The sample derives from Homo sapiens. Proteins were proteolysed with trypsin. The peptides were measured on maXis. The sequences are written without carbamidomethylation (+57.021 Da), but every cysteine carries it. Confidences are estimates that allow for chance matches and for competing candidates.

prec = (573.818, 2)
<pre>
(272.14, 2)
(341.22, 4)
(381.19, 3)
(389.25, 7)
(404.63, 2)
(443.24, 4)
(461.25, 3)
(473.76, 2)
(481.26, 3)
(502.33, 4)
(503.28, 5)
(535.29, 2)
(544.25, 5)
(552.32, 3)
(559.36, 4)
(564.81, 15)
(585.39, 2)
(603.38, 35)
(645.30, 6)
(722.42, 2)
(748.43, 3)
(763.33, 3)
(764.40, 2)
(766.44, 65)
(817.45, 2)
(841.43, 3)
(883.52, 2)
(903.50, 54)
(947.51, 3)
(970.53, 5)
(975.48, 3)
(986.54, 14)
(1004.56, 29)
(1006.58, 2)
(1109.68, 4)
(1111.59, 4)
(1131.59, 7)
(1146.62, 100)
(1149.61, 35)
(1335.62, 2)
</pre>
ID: AATHYTITIR
Estimated confidence: near certain
Mods: none
Elemental formula: C51H83N15O15
Calculated monoisotopic mass: 1145.6193 Da
Explained intensity: 75%
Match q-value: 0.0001
From protein: Tenascin (TNC, P24821)
Protein positions: 1227-1236
Observed mass: 1145.621 Da
Matched peaks:
<pre>
(272.14, 2) (?)
(341.22, 4) (?)
(381.19, 3) (b4)
(389.25, 7) (y3)
(404.63, 2) (?)
(443.24, 4) (?)
(461.25, 3) (?)
(473.76, 2) (?)
(481.26, 3) (?)
(502.33, 4) (y4)
(503.28, 5) (?)
(535.29, 2) (?)
(544.25, 5) (b5)
(552.32, 3) (?)
(559.36, 4) (?)
(564.81, 15) (parent-H2O²⁺)
(585.39, 2) (?)
(603.38, 35) (y5)
(645.30, 6) (b6)
(722.42, 2) (?)
(748.43, 3) (y6-H2O)
(763.33, 3) (?)
(764.40, 2) (?)
(766.44, 65) (y6)
(817.45, 2) (?)
(841.43, 3) (b8-H2O)
(883.52, 2) (?)
(903.50, 54) (y7)
(947.51, 3) (?)
(970.53, 5) (?)
(975.48, 3) (?)
(986.54, 14) (y8-H2O)
(1004.56, 29) (y8)
(1006.58, 2) (?)
(1109.68, 4) (?)
(1111.59, 4) (?)
(1131.59, 7) (?)
(1146.62, 100) (parent)
(1149.61, 35) (?)
(1335.62, 2) (?)
</pre>